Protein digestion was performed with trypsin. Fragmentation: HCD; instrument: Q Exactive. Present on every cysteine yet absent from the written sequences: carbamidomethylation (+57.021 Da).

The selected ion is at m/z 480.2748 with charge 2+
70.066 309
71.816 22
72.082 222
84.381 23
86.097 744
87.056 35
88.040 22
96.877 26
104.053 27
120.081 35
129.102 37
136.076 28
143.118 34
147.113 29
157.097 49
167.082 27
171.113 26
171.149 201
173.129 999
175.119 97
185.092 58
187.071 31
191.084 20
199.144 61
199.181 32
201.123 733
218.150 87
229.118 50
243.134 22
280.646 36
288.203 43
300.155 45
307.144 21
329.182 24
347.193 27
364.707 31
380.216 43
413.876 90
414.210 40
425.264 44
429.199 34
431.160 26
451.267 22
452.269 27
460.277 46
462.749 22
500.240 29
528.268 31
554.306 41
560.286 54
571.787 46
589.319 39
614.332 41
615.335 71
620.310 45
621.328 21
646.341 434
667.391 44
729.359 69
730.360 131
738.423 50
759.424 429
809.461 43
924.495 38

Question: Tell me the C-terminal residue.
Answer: Lysine, i.e. K.

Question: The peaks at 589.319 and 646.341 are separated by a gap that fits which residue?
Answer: Taking the difference yields 57.022, in agreement with glycine (G), residue mass 57.021.

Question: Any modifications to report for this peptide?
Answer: No reportable modification.

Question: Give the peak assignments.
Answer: 86.097 imm. L/I | 129.102 y1-H2O | 143.118 internal IG-CO | 147.113 y1 | 171.113 internal IG | 173.129 a2 | 187.071 internal GE | 201.123 b2 | 218.150 y2 | 243.134 internal EL | 300.155 internal IGE | 329.182 y3-H2O | 347.193 y3 | 380.216 y7++ | 429.199 internal GELE | 460.277 y4 | 589.319 y5 | 646.341 y6 | 759.424 y7

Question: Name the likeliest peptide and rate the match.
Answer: SLIGELEAK 99%

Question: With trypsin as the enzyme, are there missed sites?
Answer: No.